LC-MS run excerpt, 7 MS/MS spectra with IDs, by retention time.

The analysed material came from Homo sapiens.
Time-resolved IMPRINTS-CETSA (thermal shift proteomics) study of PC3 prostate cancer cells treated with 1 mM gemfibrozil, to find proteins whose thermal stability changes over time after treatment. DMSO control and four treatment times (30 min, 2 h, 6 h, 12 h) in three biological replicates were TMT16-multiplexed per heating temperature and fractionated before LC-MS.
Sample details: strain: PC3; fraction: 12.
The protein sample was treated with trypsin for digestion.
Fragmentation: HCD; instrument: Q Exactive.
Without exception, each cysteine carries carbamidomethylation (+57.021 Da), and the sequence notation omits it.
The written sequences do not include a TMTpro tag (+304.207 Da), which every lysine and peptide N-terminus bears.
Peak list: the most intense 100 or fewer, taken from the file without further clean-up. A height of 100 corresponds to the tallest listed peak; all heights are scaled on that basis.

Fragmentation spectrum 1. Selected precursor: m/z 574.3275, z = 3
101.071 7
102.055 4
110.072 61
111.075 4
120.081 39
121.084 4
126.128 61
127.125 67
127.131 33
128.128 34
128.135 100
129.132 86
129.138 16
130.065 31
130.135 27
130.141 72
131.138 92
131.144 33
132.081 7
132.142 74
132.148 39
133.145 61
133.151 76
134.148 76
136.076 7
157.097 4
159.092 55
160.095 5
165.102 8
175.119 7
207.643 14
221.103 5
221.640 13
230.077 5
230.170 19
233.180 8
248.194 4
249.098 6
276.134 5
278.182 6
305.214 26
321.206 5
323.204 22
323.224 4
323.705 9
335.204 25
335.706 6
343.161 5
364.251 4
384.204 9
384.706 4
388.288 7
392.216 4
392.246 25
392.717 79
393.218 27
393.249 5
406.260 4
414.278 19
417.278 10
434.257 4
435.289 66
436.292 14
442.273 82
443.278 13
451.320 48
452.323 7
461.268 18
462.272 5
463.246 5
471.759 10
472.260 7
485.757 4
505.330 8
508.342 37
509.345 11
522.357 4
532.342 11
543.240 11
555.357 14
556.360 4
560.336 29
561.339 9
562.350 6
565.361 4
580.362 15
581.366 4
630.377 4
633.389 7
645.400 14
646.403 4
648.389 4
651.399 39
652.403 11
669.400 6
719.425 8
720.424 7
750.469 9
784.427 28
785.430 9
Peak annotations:
y1 451.320
y2 580.362
y3 651.399
y4 750.469
b1 442.273
b1²⁺ 221.640
b2 555.357
b2²⁺ 278.182
b3 669.400
b3²⁺ 335.204
b4 784.427
b4²⁺ 392.717
b5²⁺ 485.757
y2-H2O 562.350
y3-H2O 633.389
b4-NH3²⁺ 384.204
a1 414.278
int ND 230.077
int IND 343.161
imm E 102.055
imm H 110.072
imm W 159.092
cleaved tag 305.214
tag reporter 126.128
tag reporter 127.125
tag reporter 127.131
tag reporter 128.128
tag reporter 128.135
tag reporter 129.132
tag reporter 129.138
tag reporter 130.135
tag reporter 130.141
tag reporter 131.138
tag reporter 131.144
tag reporter 132.142
tag reporter 132.148
tag reporter 133.145
tag reporter 133.151
tag reporter 134.148
imm H iso1 111.075
imm W iso1 160.095
b3²⁺ iso1 335.706
b4-NH3²⁺ iso1 384.706
b4²⁺ iso1 393.218
b1 iso1 443.278
y1 iso1 452.323
b2 iso1 556.360
y2 iso1 581.366
y3 iso1 652.403
b4 iso1 785.430
Rank 1: HINDWVAEK at M+1
Match confidence: secure, 99%
Next best: none close
Modifications: only the fixed ones
Protein: Serpin B8 (SERPINB8, P50452)
Position in protein: 131-139
Measured neutral mass: 1719.961 Da (M+1 peak)
Order taken from the database: none

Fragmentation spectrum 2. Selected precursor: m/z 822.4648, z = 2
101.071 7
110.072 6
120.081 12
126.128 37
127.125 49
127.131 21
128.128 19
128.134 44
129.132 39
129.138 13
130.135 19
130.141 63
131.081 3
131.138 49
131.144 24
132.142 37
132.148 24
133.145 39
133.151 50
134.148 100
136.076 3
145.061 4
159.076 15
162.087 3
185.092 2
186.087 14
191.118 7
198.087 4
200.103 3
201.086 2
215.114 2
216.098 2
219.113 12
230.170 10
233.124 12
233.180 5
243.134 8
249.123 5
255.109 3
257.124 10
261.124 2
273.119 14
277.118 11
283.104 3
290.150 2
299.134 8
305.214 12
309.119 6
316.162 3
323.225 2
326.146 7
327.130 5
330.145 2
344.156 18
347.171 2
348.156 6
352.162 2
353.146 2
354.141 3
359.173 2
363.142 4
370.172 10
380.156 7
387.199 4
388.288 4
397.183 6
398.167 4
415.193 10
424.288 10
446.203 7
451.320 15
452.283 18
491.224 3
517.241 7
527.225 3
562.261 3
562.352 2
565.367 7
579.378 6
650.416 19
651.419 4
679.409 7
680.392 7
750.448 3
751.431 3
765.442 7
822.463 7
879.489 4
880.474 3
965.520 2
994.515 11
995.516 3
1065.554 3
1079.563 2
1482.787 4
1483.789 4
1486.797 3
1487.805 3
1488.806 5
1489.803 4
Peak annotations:
y1 451.320
y2 579.378
y3 650.416
y4 765.442
y6 965.520
y7 1079.563
b1 452.283
b2 565.367
b3 679.409
b4 750.448
b5 879.489
b6 994.515
b7 1065.554
y2-NH3 562.352
a1 424.288
prec²⁺ 822.463
imm Q 101.071
imm F 120.081
cleaved tag 305.214
tag reporter 126.128
tag reporter 127.125
tag reporter 127.131
tag reporter 128.128
tag reporter 128.134
tag reporter 129.132
tag reporter 129.138
tag reporter 130.135
tag reporter 130.141
tag reporter 131.138
tag reporter 131.144
tag reporter 132.142
tag reporter 132.148
tag reporter 133.145
tag reporter 133.151
tag reporter 134.148
y3 iso1 651.419
b6 iso1 995.516
Rank 1: FLNAEN[+0.9840]AQK
Match confidence: secure, 98%
Next best: none close
Modifications: deamidation on N6
Protein: Ran-specific GTPase-activating protein (RANBP1, P43487)
Position in protein: 142-150
Measured neutral mass: 1642.915 Da
Order taken from the database: none

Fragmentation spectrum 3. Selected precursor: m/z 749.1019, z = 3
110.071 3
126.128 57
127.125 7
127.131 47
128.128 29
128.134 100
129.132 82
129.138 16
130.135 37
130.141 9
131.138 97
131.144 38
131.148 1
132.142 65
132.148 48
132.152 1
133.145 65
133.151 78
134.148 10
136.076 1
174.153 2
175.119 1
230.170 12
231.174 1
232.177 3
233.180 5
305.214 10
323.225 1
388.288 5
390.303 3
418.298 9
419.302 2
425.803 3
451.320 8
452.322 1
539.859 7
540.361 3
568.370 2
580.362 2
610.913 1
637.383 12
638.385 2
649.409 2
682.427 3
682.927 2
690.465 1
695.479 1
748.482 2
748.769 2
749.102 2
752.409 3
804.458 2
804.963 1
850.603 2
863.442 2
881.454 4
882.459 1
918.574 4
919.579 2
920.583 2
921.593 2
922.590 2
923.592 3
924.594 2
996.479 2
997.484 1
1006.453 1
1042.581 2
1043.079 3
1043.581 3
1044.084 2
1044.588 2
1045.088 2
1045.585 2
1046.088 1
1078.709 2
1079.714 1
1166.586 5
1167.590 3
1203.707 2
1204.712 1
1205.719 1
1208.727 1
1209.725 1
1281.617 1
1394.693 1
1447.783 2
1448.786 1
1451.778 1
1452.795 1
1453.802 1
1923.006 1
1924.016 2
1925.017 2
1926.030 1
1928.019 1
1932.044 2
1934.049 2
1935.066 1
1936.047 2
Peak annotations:
y1 451.320
y2 580.362
y3 637.383
y4 752.409
y5 881.454
y6 996.479
y8 1166.586
y9 1281.617
y10 1394.693
b1 418.298
b2 850.603
b2²⁺ 425.803
b4 1078.709
b4²⁺ 539.859
b5²⁺ 568.370
b7²⁺ 682.427
b9²⁺ 804.458
y5-H2O 863.442
a1 390.303
prec³⁺ 748.769
cleaved tag 305.214
tag reporter 126.128
tag reporter 127.125
tag reporter 127.131
tag reporter 128.128
tag reporter 128.134
tag reporter 129.132
tag reporter 129.138
tag reporter 130.135
tag reporter 130.141
tag reporter 131.138
tag reporter 131.144
tag reporter 131.148
tag reporter 132.142
tag reporter 132.148
tag reporter 132.152
tag reporter 133.145
tag reporter 133.151
tag reporter 134.148
b1 iso1 419.302
y1 iso1 452.322
b4²⁺ iso1 540.361
y3 iso1 638.385
b7²⁺ iso1 682.927
prec³⁺ iso1 749.102
b9²⁺ iso1 804.963
y5 iso1 882.459
y6 iso1 997.484
b4 iso1 1079.714
y8 iso1 1167.590
Rank 1: LKLDGLDEDGEK at M+1
Match confidence: secure, 99%
Next best: none close
Modifications: only the fixed ones
Protein: Alpha-2-macroglobulin receptor-associated protein (LRPAP1, P30533)
Position in protein: 96-107
Measured neutral mass: 2244.284 Da (M+1 peak)
Order taken from the database: none

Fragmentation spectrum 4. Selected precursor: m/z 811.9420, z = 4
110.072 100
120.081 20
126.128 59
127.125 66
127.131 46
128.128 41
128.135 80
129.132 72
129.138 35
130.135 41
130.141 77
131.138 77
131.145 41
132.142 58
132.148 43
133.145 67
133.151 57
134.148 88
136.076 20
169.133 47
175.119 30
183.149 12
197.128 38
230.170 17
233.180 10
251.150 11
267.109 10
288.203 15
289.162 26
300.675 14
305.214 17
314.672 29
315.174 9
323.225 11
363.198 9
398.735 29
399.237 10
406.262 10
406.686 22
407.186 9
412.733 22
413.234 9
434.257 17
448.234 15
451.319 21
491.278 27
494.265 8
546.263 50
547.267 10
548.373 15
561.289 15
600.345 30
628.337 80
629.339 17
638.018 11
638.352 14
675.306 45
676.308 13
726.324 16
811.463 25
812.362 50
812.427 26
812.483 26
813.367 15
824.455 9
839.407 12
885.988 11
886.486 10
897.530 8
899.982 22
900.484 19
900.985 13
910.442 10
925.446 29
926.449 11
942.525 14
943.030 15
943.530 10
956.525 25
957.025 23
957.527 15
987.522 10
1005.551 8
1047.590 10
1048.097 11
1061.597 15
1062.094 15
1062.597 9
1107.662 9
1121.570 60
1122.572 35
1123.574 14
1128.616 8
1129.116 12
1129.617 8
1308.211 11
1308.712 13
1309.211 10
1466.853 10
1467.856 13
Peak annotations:
y1 175.119
y2 289.162
y5 546.263
y6 675.306
y7²⁺ 406.686
y8 925.446
y10 1121.570
y10²⁺ 561.289
y20²⁺ 1128.616
y23²⁺ 1308.211
b1 434.257
b2 491.278
b3 628.337
b3²⁺ 314.672
b4²⁺ 363.198
b5 824.455
b5²⁺ 412.733
b6 987.522
b6²⁺ 494.265
b13²⁺ 899.982
b14²⁺ 956.525
b14³⁺ 638.018
b16²⁺ 1061.597
b23³⁺ 942.525
a1 406.262
a3 600.345
int PV-CO 169.133
int PV 197.128
int LH 251.150
int HE 267.109
imm H 110.072
imm Y 136.076
cleaved tag 305.214
tag reporter 126.128
tag reporter 127.125
tag reporter 127.131
tag reporter 128.128
tag reporter 128.135
tag reporter 129.132
tag reporter 129.138
tag reporter 130.135
tag reporter 130.141
tag reporter 131.138
tag reporter 131.145
tag reporter 132.142
tag reporter 132.148
tag reporter 133.145
tag reporter 133.151
tag reporter 134.148
b3²⁺ iso1 315.174
y7²⁺ iso1 407.186
b5²⁺ iso1 413.234
y5 iso1 547.267
b3 iso1 629.339
b14³⁺ iso1 638.352
y6 iso1 676.308
b13²⁺ iso1 900.484
b13²⁺ iso2 900.985
y8 iso1 926.449
b14²⁺ iso1 957.025
b14²⁺ iso2 957.527
b16²⁺ iso1 1062.094
b16²⁺ iso2 1062.597
y10 iso1 1122.572
y10 iso2 1123.574
y20²⁺ iso1 1129.116
y20²⁺ iso2 1129.617
y23²⁺ iso1 1308.712
y23²⁺ iso2 1309.211
Rank 1: EGHPVYPQLRPGYIPIPVLHEGAENR at M+2
Match confidence: secure, 99%
Next best: none close
Modifications: only the fixed ones
Protein: BAG family molecular chaperone regulator 3 (BAG3, O95817)
Position in protein: 81-106
Measured neutral mass: 3243.739 Da (M+2 peak)
Order taken from the database: P7-Y13, P15-I16, P17-V18, G22-A23

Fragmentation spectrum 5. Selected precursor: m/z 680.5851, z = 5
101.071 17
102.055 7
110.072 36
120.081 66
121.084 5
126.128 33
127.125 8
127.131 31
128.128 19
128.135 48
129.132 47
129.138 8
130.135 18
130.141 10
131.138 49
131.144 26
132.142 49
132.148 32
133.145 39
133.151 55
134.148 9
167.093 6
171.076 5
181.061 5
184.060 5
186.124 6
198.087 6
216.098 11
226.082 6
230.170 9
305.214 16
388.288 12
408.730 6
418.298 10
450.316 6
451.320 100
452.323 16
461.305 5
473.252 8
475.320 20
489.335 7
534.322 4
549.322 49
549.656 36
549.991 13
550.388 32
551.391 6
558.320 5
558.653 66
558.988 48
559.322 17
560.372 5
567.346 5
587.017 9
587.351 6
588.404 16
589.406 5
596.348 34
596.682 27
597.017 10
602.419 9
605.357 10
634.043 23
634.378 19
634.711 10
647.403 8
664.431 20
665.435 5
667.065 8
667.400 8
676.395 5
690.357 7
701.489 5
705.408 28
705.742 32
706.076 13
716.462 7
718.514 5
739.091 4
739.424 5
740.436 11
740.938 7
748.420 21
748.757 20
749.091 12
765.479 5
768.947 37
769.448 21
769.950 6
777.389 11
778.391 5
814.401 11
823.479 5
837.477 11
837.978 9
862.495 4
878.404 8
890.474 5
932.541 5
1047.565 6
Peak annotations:
y1 451.320
y2 550.388
y3 664.431
y4 765.479
b1 418.298
b2 475.320
b3 588.404
b4 716.462
b6 932.541
b7 1047.565
b8²⁺ 740.436
b9²⁺ 768.947
b10²⁺ 837.477
b10³⁺ 558.653
b11³⁺ 596.348
b12³⁺ 634.043
b13³⁺ 667.065
b14³⁺ 705.408
b15³⁺ 748.420
y3-NH3 647.403
int NT-H2O 198.087
int NT 216.098
int DKG 605.357
imm Q 101.071
imm E 102.055
imm H 110.072
imm F 120.081
cleaved tag 305.214
tag reporter 126.128
tag reporter 127.125
tag reporter 127.131
tag reporter 128.128
tag reporter 128.135
tag reporter 129.132
tag reporter 129.138
tag reporter 130.135
tag reporter 130.141
tag reporter 131.138
tag reporter 131.144
tag reporter 132.142
tag reporter 132.148
tag reporter 133.145
tag reporter 133.151
tag reporter 134.148
imm F iso1 121.084
y1 iso1 452.323
y2 iso1 551.391
b10³⁺ iso1 558.988
b10³⁺ iso2 559.322
b3 iso1 589.406
b11³⁺ iso1 596.682
b11³⁺ iso2 597.017
b12³⁺ iso1 634.378
b12³⁺ iso2 634.711
y3 iso1 665.435
b13³⁺ iso1 667.400
b14³⁺ iso1 705.742
b14³⁺ iso2 706.076
b8²⁺ iso1 740.938
b15³⁺ iso1 748.757
b15³⁺ iso2 749.091
b9²⁺ iso1 769.448
b9²⁺ iso2 769.950
b10²⁺ iso1 837.978
Rank 1: LGIQTDDKGHIIVDEFQNTNVK at M+2
Match confidence: secure, 98%
Next best: none close
Modifications: only the fixed ones
Protein: Glutathione reductase, mitochondrial (GSR, P00390)
Position in protein: 347-368
Measured neutral mass: 3397.889 Da (M+2 peak)
Order taken from the database: T5-D6, F16-N18

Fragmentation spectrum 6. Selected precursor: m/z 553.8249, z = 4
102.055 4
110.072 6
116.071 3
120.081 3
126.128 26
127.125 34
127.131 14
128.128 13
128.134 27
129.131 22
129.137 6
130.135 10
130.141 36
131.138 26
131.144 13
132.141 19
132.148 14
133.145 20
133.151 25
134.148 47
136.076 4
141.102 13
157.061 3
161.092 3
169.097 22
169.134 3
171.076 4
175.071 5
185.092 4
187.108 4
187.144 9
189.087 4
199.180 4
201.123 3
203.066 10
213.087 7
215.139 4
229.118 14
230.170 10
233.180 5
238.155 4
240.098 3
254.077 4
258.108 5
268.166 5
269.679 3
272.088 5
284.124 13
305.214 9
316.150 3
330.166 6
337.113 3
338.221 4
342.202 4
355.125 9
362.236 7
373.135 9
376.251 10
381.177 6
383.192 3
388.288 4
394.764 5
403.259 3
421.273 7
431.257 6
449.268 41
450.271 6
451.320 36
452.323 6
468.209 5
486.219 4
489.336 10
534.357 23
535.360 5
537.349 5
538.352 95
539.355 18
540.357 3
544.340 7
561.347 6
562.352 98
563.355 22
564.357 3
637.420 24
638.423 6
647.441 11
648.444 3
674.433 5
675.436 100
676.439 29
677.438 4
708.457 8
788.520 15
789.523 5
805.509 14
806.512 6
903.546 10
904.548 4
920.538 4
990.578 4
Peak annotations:
y1 451.320
y2 538.352
y2²⁺ 269.679
y3 637.420
y4 708.457
y5 805.509
y5²⁺ 403.259
y6 920.538
b1 362.236
b2 449.268
b3 562.352
b4 675.436
b5 788.520
b6 903.546
b7 990.578
b2-H2O 431.257
b3-H2O 544.340
a2 421.273
a3 534.357
a4 647.441
int PA-CO 141.102
int SS-H2O 157.061
int ST-CO 161.092
int PA 169.097
int ST-H2O 171.076
int SS 175.071
int DP-CO 185.092
int VS 187.108
int TI-CO 187.144
int ST 189.087
int SL 201.123
int DS 203.066
int DP 213.087
int TI 215.139
int ID 229.118
int PAV 268.166
int DPA 284.124
int IDS 316.150
int TID 330.166
int LID 342.202
int DPAV 383.192
cleaved tag 305.214
tag reporter 126.128
tag reporter 127.125
tag reporter 127.131
tag reporter 128.128
tag reporter 128.134
tag reporter 129.131
tag reporter 129.137
tag reporter 130.135
tag reporter 130.141
tag reporter 131.138
tag reporter 131.144
tag reporter 132.141
tag reporter 132.148
tag reporter 133.145
tag reporter 133.151
tag reporter 134.148
b2 iso1 450.271
y1 iso1 452.323
a3 iso1 535.360
y2 iso1 539.355
y2 iso2 540.357
b3 iso1 563.355
b3 iso2 564.357
y3 iso1 638.423
a4 iso1 648.444
b4 iso1 676.439
b4 iso2 677.438
b5 iso1 789.523
y5 iso1 806.512
b6 iso1 904.548
Rank 1: GSLLIDSSTIDPAVSK at M+1
Match confidence: secure, 99%
Next best: none close
Modifications: only the fixed ones
Protein: 3-hydroxyisobutyrate dehydrogenase, mitochondrial (HIBADH, P31937)
Position in protein: 126-141
Measured neutral mass: 2211.270 Da (M+1 peak)
Order taken from the database: S8-I10

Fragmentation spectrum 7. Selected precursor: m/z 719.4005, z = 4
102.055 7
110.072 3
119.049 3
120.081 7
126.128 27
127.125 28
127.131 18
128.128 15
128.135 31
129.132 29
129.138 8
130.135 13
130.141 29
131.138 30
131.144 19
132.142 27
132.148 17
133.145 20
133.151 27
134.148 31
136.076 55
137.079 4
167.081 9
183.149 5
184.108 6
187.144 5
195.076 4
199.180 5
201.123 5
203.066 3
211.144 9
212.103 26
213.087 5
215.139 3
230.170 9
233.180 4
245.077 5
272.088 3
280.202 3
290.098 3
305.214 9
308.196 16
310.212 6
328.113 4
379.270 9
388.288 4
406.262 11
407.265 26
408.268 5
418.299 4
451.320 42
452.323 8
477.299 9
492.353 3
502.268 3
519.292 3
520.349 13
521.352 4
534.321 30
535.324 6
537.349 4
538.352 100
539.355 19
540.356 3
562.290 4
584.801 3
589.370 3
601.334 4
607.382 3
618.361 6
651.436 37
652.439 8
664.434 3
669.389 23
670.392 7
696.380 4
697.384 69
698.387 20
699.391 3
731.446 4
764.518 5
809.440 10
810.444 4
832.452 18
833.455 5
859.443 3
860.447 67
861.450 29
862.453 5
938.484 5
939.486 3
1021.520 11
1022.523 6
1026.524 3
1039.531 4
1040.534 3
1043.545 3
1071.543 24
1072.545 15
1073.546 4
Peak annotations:
y1 451.320
y2 538.352
y3 651.436
y4 764.518
b1 406.262
b2 477.299
b3 534.321
b4 697.384
b5 860.447
b7 1071.543
a4 669.389
a5 832.452
a7 1043.545
int PL-CO 183.149
int PN-CO 184.108
int TL-CO 187.144
int LS 201.123
int SD 203.066
int PL 211.144
int PN 212.103
int TL 215.139
int DE 245.077
int SSD-H2O 272.088
int SSD 290.098
int PPL 308.196
int PLV 310.212
int PPLV 407.265
int PNPPL 519.292
int PPLVL 520.349
int PPLVLS 607.382
int PNPPLV 618.361
imm E 102.055
imm Y 136.076
cleaved tag 305.214
tag reporter 126.128
tag reporter 127.125
tag reporter 127.131
tag reporter 128.128
tag reporter 128.135
tag reporter 129.132
tag reporter 129.138
tag reporter 130.135
tag reporter 130.141
tag reporter 131.138
tag reporter 131.144
tag reporter 132.142
tag reporter 132.148
tag reporter 133.145
tag reporter 133.151
tag reporter 134.148
imm Y iso1 137.079
int PPLV iso1 408.268
y1 iso1 452.323
int PPLVL iso1 521.352
b3 iso1 535.324
y2 iso1 539.355
y2 iso2 540.356
y3 iso1 652.439
a4 iso1 670.392
b4 iso1 698.387
b4 iso2 699.391
a5 iso1 833.455
b5 iso1 861.450
b5 iso2 862.453
b7 iso1 1072.545
b7 iso2 1073.546
Rank 1: TAGYYPNPPLVLSSDETLISK at M+1
Match confidence: secure, 99%
Next best: none close
Modifications: only the fixed ones
Protein: 5'-nucleotidase domain-containing protein 1 (NT5DC1, Q5TFE4)
Position in protein: 435-455
Measured neutral mass: 2873.573 Da (M+1 peak)
Order taken from the database: P6-N7, P8-T17